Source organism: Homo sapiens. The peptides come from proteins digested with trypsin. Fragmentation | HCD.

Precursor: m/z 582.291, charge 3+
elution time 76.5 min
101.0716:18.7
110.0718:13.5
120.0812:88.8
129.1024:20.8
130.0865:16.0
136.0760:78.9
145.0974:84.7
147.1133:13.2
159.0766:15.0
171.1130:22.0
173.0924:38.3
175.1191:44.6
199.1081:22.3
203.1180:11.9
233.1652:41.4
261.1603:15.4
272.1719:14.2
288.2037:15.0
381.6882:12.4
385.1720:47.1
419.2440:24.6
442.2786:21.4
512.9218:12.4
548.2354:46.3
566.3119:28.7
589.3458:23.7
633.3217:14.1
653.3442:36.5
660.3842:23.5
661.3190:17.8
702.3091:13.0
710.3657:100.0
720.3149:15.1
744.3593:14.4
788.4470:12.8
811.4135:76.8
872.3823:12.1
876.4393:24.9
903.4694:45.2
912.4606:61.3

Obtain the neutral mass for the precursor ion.
With 1.00728 as the proton mass, (m/z − 1.00728) × 3 = 1743.851 Da.

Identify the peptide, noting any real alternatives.
TAPTGEYLTTGSFMIR, 99%

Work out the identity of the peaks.
immonium F at 120.0812 | immonium Y at 136.0760 | a2+ at 145.0974 | int(TG) at 159.0766 | int(PT-CO) at 171.1130 | b2+ at 173.0924 | y1+ at 175.1191 | int(PT) at 199.1081 | y2+ at 288.2037 | int(PTGE) at 385.1720 | y3+ at 419.2440 | int(PTGEY) at 548.2354 | y4+ at 566.3119 | y5+ at 653.3442 | int(PTGEYL) at 661.3190 | b7-H2O+ at 702.3091 | y6+ at 710.3657 | b7+ at 720.3149 | y7+ at 811.4135 | y8+ at 912.4606